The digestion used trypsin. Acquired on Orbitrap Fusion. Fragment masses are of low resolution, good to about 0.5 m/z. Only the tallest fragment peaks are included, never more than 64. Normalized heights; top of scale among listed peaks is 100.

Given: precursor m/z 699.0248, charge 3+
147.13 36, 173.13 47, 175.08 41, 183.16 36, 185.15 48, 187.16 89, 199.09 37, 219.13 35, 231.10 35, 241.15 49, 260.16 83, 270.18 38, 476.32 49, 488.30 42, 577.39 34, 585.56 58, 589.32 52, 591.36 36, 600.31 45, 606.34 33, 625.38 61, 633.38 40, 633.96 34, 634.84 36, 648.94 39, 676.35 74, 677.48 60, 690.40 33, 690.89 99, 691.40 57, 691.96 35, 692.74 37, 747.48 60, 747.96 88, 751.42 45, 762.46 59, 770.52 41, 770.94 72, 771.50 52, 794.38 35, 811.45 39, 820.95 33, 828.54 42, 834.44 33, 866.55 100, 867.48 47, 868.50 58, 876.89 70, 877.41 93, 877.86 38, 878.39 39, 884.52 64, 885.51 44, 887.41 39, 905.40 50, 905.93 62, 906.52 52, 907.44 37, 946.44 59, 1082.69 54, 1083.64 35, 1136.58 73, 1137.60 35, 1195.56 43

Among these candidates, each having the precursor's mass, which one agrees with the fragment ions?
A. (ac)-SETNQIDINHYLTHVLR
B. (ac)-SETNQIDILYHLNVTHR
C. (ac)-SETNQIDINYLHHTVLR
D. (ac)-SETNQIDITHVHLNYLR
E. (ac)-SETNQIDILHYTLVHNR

C, (ac)-SETNQIDINYLHHTVLR. For the b and y ions, the match counts are 7 for A, 7 for B, 9 for C, 7 for D and 6 for E.

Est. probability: 99%
Peaks accounted for:
- y11++, 690.89
- y5, 625.38
- y12++, 747.48
- y6, 762.46
- y14++, 868.50
- y4, 488.30
- y1, 175.08
- y10++, 633.38
- y13++, 811.45
- y2-H2O, 270.18
- a2, 231.10